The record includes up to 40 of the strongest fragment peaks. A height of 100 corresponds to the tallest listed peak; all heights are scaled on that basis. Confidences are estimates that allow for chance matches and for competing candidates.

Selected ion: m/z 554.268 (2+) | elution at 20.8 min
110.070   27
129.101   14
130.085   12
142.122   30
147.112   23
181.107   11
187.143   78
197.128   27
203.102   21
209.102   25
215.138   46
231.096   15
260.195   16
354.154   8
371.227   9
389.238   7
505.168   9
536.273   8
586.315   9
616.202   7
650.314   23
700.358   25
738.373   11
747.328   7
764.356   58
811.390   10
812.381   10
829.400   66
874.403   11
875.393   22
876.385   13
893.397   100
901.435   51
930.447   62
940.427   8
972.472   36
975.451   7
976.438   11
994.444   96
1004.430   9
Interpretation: ITENNM(+15.99)ELK
Match probability: 0.99
Modified residues: oxidation on M6 | Monoisotopic mass: 1106.5278 Da | Backbone bonds with an ion: 8 of 8 | Protein: Succinylglutamate desuccinylase/aspartoacylase (Fjoh_0725, A5FM02) | Position in protein: 157-165 | Measured neutral mass: 1106.521 Da | Order taken from the database: none
Peak identities: 147.112 = y1; 260.195 = y2; 389.238 = y3; 536.273 = y4; 650.314 = y5; 764.356 = y6; 893.397 = y7; 994.444 = y8; 215.138 = b2; 129.101 = y1-H2O; 130.085 = y1-NH3; 371.227 = y3-H2O; 586.315 = y5-CH4SO; 700.358 = y6-CH4SO; 747.328 = y6-NH3; 829.400 = y7-CH4SO; 875.393 = y7-H2O; 930.447 = y8-CH4SO; 976.438 = y8-H2O; 197.128 = b2-H2O; 187.143 = a2; 203.102 = internal TE-CO; 231.096 = internal TE; 505.168 = internal ENNM(+15.99)

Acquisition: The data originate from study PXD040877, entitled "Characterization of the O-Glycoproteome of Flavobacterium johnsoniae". The analysed material came from Flavobacterium johnsoniae UW101. Conditions of this sample: strain: UW101; material: soluble fraction; extract: SDS-PAGE gel bands, trypsin digest. The protein sample was treated with trypsin for digestion. Mass spectrometer: Orbitrap Fusion Lumos.